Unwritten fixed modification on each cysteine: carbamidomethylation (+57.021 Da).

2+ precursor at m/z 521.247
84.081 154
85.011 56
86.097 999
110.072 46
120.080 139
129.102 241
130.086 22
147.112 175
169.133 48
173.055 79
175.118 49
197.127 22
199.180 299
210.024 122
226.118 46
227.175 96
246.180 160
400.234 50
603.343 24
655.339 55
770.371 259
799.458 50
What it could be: {"DGVDFFDVK": "almost certain, 99%"}
Formula: C48H68N10O16
Bonds covered: 5 of 8
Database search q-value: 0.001
Protein match: Phenylalanine--tRNA ligase beta subunit (pheT, Q88K22)
Residues: 608-616
Precursor neutral mass: 1040.479 Da
Stretches of unproven order: D1-G2, F5-D7
Fragment assignments: 147.112 = y1, 246.180 = y2, 655.339 = y5, 770.371 = y6, 173.055 = b2, 129.102 = y1-H2O, 130.086 = y1-NH3, 84.081 = immonium K-NH3, 120.080 = immonium F

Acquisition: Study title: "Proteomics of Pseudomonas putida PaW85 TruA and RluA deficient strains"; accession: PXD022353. Organism of origin: Pseudomonas putida KT2440. Recorded for this sample: strain: PaW85 (KT2440 isogenic); material: whole cells; genotype: rluA deletion; medium: M9 glucose + casamino acids; time: mid-log phase. For digestion, trypsin was used. MS used: LTQ Orbitrap XL.